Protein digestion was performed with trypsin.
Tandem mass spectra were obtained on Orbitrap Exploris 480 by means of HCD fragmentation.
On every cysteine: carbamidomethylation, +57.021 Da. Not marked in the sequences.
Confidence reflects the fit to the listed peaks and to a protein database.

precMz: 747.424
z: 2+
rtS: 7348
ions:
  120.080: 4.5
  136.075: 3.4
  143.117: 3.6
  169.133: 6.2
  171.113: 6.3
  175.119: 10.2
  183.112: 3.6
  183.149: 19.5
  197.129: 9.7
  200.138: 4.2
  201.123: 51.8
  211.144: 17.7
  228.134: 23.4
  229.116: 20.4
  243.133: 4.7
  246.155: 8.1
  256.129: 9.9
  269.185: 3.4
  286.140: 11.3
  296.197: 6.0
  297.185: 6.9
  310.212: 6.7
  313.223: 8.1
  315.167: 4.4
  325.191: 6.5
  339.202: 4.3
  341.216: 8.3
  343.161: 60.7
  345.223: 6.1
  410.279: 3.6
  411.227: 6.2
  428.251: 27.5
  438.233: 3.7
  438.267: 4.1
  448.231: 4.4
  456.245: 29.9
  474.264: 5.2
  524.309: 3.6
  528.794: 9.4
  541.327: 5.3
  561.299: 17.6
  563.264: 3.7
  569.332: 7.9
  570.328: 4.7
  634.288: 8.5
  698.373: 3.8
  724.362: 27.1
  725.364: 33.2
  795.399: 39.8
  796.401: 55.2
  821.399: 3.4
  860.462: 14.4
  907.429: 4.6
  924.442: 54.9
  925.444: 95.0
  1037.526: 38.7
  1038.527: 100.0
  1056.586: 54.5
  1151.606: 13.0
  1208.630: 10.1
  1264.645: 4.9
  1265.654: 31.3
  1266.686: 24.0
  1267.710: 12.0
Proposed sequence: AGVPLPVLLADMAAR
Reliability: 0.90
Modified residues: none; Elemental formula: C67H116N18O18S; Bond coverage: 9 of 14; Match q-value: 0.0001; Residues whose order the peaks leave open: A1-V3, P6-V7, M12-A13
Marked peaks: {"175.119": "y1", "246.155": "y2", "448.231": "y4", "563.264": "y5", "634.288": "y6", "860.462": "y8", "1056.586": "y10", "528.794": "y10^2", "228.134": "b3", "325.191": "b4", "438.267": "b5", "200.138": "a3"}
Further peaks fit a co-eluting peptide: DLGGLLEAYSEVAR [z=2] - b2 229.116, b3 286.140, b4 343.161, y3 345.223, b5 456.245, y4 474.264, y5 561.299, b6 569.332, b7 698.373, y6 724.362, y7 795.399, y8 924.442, y9 1037.526, y12 1264.645